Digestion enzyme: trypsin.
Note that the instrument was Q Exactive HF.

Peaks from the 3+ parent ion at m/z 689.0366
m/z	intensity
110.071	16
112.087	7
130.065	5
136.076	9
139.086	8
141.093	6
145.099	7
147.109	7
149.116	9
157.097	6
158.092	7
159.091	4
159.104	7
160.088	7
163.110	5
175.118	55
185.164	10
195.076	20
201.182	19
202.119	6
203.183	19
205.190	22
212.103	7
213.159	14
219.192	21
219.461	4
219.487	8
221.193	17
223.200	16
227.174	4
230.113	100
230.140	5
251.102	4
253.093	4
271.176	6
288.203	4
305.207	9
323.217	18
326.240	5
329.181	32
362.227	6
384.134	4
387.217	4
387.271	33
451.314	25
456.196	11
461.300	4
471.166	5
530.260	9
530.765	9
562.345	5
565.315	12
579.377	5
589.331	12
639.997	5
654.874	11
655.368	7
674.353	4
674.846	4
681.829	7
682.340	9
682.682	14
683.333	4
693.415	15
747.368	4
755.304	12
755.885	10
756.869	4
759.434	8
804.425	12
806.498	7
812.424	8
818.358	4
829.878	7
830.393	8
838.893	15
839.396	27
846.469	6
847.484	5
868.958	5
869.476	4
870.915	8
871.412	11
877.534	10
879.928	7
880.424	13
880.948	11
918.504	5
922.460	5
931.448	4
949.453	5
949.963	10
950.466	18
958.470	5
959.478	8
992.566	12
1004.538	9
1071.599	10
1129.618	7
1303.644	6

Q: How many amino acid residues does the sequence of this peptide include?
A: Residues: 15.

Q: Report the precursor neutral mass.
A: 2064.088 Da, calculated as (m/z − 1.00728) × 3.

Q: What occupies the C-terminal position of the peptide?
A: K, lysine.

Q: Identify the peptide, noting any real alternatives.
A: TQVILYSMHDALNQK(+304.21), probability 99%

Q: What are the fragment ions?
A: 110.07 [immonium H], 136.08 [immonium Y], 202.12 [a2+], 212.10 [b2-H2O+], 230.11 [b2+], 326.24 [int VIL], 329.18 [b3+], 384.13 [int MHD], 451.31 [y1+], 471.17 [int SMHD], 562.35 [y2-NH3+], 565.32 [y7++], 579.38 [y2+], 674.35 [y9++], 693.42 [y3+], 747.37 [y10-NH3++], 755.89 [y10++], 806.50 [y4+], 812.42 [y11++], 868.96 [y12++], 877.53 [y5+], 918.50 [y13++], 992.57 [y6+], 1129.62 [y7+]

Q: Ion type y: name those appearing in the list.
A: y1, y2, y3, y4, y5, y6, y7, y9, y10, y11, y12 and y13.

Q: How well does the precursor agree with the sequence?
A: From the calculated m/z, 689.0400, an error of -4.9 ppm follows.

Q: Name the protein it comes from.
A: Peptidase M60 domain-containing protein (C7M84_018877, A0A423SGE8), residues 116 to 130.